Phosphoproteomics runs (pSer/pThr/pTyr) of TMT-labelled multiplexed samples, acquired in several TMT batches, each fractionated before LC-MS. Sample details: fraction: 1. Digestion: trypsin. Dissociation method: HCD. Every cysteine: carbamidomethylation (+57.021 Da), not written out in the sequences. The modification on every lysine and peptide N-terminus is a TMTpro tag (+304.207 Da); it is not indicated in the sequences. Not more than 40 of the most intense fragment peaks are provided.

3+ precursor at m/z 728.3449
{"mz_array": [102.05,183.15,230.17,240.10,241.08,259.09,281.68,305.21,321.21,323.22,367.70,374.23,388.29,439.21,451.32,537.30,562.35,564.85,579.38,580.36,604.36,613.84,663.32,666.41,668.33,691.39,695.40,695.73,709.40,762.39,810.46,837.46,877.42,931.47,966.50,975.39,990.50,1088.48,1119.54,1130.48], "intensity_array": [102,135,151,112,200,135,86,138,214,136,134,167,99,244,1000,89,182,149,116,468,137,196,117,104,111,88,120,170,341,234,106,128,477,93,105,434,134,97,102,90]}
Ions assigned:
mz,ion
451.32,y1+ +K
580.36,y2+ +E
709.40,y3+ +E
837.46,y4+ +Q
966.50,y5+ +E
975.39,b6+
1088.48,b7+ +I
562.35,y2-H2O+
281.68,y2-H2O++
691.39,y3-H2O+
663.32,b4-H3PO4+
762.39,b5-H3PO4+
877.42,b6-H3PO4+
990.50,b7-H3PO4+
1119.54,b8-H3PO4+
241.08,int. EE-H2O
259.09,int. EE
102.05,immonium E
305.21,intact tag
Best hit: S(ph)SDSVDIEEQEEK
Match confidence: likely
Also possible: SSDS(ph)VDIEEQEEK - long shot; SS(ph)DSVDIEEQEEK - long shot